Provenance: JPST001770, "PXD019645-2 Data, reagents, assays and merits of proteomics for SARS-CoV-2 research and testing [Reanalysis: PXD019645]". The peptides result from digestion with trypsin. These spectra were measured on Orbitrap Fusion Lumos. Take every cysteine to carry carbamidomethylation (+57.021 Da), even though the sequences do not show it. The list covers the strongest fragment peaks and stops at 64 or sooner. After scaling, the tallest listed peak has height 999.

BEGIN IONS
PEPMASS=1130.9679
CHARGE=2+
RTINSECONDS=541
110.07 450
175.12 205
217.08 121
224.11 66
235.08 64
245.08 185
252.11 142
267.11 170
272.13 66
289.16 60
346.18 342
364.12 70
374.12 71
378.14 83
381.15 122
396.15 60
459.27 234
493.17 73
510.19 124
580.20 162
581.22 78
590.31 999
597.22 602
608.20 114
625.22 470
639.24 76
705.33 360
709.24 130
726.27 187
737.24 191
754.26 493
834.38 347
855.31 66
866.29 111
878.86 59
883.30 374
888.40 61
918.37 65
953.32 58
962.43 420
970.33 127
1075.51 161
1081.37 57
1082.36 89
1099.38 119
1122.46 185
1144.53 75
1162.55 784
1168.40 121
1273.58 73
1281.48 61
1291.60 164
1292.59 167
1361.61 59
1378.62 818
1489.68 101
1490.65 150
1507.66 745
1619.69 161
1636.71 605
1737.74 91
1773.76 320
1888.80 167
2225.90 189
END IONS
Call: DEENHEESESLQEDMLGNR
Confidence: almost certain, 99%
Calculated mass: 2259.9186 Da; Precursor mass error: +1.2 ppm; Explained intensity: 86%; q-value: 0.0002; Measured neutral mass: 2259.921 Da
Matched peaks: H immonium (110.07); y(1) (175.12); a(2) (217.08); int NH-28 (224.11); b(2) (245.08); int NH (252.11); int HE (267.11); y(2)-17 (272.13); y(2) (289.16); y(3) (346.18); b(3) (374.12); int HEE-18 (378.14); int ENH (381.15); int HEE (396.15); y(4) (459.27); int EENH (510.19); y(5) (590.31); a(5) (597.22); b(5) (625.22); y(6) (705.33); a(6) (726.27); b(6)-17 (737.24); b(6) (754.26); y(7) (834.38); a(7) (855.31); b(7) (883.30); y(8) (962.43); b(8) (970.33); y(9) (1075.51); b(9)-18 (1081.37); b(9)-17 (1082.36); b(9) (1099.38); y(10)-18 (1144.53); y(10) (1162.55); b(10)-18 (1168.40); y(11)-18 (1273.58); b(11)-18 (1281.48); y(11) (1291.60); y(11)+i (1292.59); y(12) (1378.62); y(13)-17 (1490.65); y(13) (1507.66); y(14)-17 (1619.69); y(14) (1636.71); y(15) (1773.76)